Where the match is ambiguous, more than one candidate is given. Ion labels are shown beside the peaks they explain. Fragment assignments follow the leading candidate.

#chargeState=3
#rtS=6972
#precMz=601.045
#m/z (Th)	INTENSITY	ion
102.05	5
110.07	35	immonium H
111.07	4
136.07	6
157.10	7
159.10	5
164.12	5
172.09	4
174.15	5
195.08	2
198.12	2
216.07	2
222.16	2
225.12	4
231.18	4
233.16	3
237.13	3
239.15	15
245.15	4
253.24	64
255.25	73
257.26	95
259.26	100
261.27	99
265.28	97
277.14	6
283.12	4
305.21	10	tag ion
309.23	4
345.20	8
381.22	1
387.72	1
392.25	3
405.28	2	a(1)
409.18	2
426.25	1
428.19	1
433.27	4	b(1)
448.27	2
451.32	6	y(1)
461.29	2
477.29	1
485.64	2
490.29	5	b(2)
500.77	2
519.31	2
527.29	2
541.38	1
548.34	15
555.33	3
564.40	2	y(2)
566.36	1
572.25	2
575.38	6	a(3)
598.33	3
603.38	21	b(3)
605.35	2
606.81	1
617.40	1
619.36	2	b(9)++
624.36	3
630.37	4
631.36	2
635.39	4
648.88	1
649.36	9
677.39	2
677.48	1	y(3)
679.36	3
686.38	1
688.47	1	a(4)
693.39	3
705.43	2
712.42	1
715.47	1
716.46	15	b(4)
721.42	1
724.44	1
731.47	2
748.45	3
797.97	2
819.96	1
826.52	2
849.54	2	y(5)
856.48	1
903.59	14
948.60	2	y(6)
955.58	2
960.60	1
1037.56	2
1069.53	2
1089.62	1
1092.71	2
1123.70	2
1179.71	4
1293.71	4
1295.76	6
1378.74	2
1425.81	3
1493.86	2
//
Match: [+304.2071]-QGLLHVGDIIK[+304.2071] (confidence 0.90)
Mods: a TMTpro tag on the N-terminus and a TMTpro tag on K11; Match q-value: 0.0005

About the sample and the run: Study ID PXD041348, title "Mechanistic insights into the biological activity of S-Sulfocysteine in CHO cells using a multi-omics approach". The sample analysed here came from Cricetulus griseus. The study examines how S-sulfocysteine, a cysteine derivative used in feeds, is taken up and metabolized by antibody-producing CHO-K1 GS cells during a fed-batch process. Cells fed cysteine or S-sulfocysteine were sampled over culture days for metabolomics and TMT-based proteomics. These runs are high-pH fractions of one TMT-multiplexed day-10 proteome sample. Recorded for this sample: run type: fraction series; strain: CHO-K1 GS; material: cells; extract: tryptic peptides, high pH reversed-phase fraction; fraction: fraction 3. Digestion: trypsin. The instrument was timsTOF Pro.